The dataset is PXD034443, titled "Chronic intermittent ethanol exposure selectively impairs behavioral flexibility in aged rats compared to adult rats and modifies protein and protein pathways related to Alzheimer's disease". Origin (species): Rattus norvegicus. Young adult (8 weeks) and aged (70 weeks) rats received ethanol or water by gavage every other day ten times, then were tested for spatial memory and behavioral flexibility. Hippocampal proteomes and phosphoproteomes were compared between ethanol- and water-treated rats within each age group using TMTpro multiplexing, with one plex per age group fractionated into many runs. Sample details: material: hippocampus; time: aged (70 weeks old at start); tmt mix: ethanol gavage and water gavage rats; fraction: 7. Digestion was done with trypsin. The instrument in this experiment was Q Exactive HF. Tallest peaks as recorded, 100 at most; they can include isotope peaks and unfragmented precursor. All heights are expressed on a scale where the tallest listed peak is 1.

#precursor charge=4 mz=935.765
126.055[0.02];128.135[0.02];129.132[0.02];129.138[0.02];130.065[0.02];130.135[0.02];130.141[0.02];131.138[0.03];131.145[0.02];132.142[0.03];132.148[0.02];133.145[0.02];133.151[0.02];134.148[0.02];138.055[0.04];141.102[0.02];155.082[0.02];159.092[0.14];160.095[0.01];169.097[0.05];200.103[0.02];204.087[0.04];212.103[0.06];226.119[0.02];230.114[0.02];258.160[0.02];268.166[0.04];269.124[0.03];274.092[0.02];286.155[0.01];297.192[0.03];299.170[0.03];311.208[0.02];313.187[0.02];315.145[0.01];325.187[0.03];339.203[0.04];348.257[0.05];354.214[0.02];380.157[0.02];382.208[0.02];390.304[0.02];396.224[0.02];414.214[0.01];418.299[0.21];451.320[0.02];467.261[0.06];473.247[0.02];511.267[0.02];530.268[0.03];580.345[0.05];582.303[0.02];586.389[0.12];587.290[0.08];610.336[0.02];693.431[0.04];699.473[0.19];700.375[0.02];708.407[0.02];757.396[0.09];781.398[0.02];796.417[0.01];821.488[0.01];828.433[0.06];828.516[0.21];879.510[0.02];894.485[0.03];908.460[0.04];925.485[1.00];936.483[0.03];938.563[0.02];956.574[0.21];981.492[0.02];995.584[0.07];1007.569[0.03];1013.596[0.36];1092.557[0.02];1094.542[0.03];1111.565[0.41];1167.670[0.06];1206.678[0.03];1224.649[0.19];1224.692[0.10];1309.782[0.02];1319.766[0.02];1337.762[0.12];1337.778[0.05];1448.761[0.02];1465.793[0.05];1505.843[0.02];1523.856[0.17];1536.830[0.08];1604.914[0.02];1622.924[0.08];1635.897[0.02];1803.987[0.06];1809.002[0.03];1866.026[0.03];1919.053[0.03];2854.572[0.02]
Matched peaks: 473.247: y5, 530.268: y6, 587.290: y7, 700.375: y8, 757.396: y9, 828.433: y10, 925.485: y11, 1111.565: y12, 1224.649: y13, 1465.793: y15, 1536.830: y16, 1635.897: y17, 1803.987: y19, 418.299: b1, 586.389: b3, 699.473: b4, 828.516: b5, 956.574: b6, 1013.596: b7, 1167.670: b9, 1224.692: b10, 1337.778: b11, 1523.856: b12, 1622.924: b13, 1809.002: b14, 1866.026: b15, 908.460: y11-NH3, 1094.542: y12-NH3, 1448.761: y15-NH3, 938.563: b6-H2O, 995.584: b7-H2O, 1206.678: b10-H2O, 1319.766: b11-H2O, 1505.843: b12-H2O, 1604.914: b13-H2O, 1919.053: b16-H2O, 390.304: a1, 1309.782: a11, 141.102: internal PA-CO, 155.082: internal GP, 169.097: internal PA, 200.103: internal AQ, 212.103: internal GPG, 226.119: internal GAP, 258.160: internal WV-CO, 268.166: internal PAV, 269.124: internal GPGG, 286.155: internal WV, 299.170: internal VAQ, 313.187: internal AQL, 315.145: internal WGA, 325.187: internal PGGL, 339.203: internal APAV, 396.224: internal PAGLG, 414.214: internal GGLW, 467.261: internal PAVAQ, 511.267: internal PGGLW, 580.345: internal PAVAQL, 610.336: internal PGGLWV, 159.092: W immonium, 128.135: reporter, 129.132: reporter, 129.138: reporter, 130.135: reporter, 130.141: reporter, 131.138: reporter, 131.145: reporter, 132.142: reporter, 132.148: reporter, 133.145: reporter, 133.151: reporter, 134.148: reporter, 160.095: W immonium 13C
Peptide: [+304.2071]-LPALEQGPGGLWVWGAPAVAQLLWPAGLGGPGGSR 99%
Monoisotopic mass: 3739.0323 Da
Matched intensity: 87%
Bonds covered: 26 of 34
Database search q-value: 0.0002
Measured neutral mass: 3739.031 Da